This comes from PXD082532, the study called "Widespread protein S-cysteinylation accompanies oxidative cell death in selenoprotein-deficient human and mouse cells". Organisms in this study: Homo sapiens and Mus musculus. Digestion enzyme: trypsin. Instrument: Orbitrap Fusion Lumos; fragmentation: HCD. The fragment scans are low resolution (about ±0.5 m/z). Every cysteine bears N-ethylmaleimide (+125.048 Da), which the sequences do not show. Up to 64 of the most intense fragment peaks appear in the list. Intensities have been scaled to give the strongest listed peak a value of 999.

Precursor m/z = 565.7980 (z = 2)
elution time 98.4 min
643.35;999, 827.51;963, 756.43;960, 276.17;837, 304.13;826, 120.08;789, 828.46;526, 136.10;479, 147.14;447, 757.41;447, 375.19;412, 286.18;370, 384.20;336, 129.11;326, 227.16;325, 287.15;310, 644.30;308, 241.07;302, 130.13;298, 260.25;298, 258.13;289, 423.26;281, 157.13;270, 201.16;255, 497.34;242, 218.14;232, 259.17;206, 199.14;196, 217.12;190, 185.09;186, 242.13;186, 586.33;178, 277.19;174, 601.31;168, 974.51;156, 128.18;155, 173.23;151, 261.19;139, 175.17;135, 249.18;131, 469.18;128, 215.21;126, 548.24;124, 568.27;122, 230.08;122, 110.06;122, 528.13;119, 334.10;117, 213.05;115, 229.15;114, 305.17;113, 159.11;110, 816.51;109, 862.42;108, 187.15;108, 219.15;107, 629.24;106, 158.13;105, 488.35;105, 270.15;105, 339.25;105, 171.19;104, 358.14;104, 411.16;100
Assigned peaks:
147.14 y1 +K
375.19 y2 +C
488.35 y3 +L
601.31 y4 +L
258.13 b2 +EK
643.35 b6
756.43 b7 +L
129.11 y1-H2O
241.07 b2-NH3
230.08 a2
358.14 a3 or y2-NH3
644.30 b6+i
757.41 b7+i
Peptide call: EKQSGLLCK
Certainty: 40%
Lower-ranked matches: KEQSGLLCK (20%); something else (40%)
The peaks leave doubt about the order of one residue pair.